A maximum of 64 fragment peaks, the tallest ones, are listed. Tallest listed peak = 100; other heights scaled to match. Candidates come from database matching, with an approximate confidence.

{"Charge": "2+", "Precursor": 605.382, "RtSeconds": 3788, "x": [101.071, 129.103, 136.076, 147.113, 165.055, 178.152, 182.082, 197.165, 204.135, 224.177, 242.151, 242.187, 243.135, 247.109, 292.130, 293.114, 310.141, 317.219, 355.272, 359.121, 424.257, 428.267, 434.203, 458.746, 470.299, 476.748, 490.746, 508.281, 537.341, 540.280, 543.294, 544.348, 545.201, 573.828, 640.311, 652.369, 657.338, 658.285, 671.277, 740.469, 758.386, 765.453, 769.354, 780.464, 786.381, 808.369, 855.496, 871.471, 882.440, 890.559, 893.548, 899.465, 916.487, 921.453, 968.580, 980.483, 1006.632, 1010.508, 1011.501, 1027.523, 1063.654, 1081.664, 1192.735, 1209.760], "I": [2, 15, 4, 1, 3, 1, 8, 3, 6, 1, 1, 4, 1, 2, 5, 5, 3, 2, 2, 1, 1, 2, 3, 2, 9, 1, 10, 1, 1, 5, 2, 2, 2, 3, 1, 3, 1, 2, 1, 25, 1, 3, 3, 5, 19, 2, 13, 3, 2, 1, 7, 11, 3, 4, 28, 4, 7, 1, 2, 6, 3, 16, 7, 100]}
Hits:
- KILPDVNLGKI 50%
- KILDPVNLGKI 45%
The order of two neighbouring residues is in doubt.
Precursor neutral mass: 1208.749 Da
Peak identities, taking the likeliest candidate:
317.22 → y(3)
544.35 → y(5)
855.50 → y(8)
968.58 → y(9)
1081.66 → y(10)
242.19 → b(2)
355.27 → b(3)
780.46 → b(7)
893.55 → b(8)
1063.65 → y(10)-H2O
224.18 → b(2)-H2O
1209.76 → prec
Another precursor seems to contribute: KLWDNELQY (2+), giving y(1) 182.08, y(2) 310.14, b(3) 428.27, b(4) 543.29, b(5) 657.34, b(6) 786.38, b(7) 899.47, b(8) 1027.52

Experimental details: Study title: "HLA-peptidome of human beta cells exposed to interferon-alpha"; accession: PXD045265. Sample from Homo sapiens. No protease digestion was performed before the peptides were measured. Acquired on Q Exactive HF.